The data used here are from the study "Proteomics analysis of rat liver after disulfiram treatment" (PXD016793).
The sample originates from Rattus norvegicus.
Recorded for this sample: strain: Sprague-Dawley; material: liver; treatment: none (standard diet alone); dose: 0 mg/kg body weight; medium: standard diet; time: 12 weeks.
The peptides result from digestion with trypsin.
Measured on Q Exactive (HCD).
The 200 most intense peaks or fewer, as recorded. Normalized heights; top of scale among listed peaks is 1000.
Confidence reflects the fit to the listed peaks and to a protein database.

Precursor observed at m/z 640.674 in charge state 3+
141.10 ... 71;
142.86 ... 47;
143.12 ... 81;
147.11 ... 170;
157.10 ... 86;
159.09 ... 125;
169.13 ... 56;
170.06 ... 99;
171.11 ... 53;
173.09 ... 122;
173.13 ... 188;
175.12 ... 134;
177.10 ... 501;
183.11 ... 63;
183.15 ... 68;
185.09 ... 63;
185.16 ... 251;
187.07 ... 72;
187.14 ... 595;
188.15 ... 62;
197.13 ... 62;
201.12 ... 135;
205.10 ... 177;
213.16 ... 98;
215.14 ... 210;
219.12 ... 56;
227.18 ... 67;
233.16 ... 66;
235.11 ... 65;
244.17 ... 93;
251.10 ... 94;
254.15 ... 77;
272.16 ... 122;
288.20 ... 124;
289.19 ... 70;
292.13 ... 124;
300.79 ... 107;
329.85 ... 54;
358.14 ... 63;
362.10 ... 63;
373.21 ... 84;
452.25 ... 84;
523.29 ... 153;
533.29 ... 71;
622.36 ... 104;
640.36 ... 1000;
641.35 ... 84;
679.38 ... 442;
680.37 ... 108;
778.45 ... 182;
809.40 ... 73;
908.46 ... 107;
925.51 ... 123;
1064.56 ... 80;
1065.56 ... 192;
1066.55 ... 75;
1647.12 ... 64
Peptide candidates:
#1 GFSYLVTATTTVGVAYAAK | very strong
Modified residues: none
Chemical formula: C89H138N20O27
Cleavages seen: 9 of 18
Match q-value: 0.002
Protein: Cytochrome b-c1 complex subunit Rieske, mitochondrial (Uqcrfs1, P20788)
Position in protein: 112-130
Measured neutral mass: 1919.000 Da
Order not shown by the fragments: G1-F2, Y4-T11
Explained peaks:
  147.11 y1
  177.10 a2
  201.12 y2-NH3
  205.10 b2
  272.16 y3-NH3
  289.19 y3
  292.13 b3
  373.21 VTAT internal
  452.25 y4
  523.29 y5
  622.36 y6
  679.38 y7
  778.45 y8
  1064.56 y11-NH3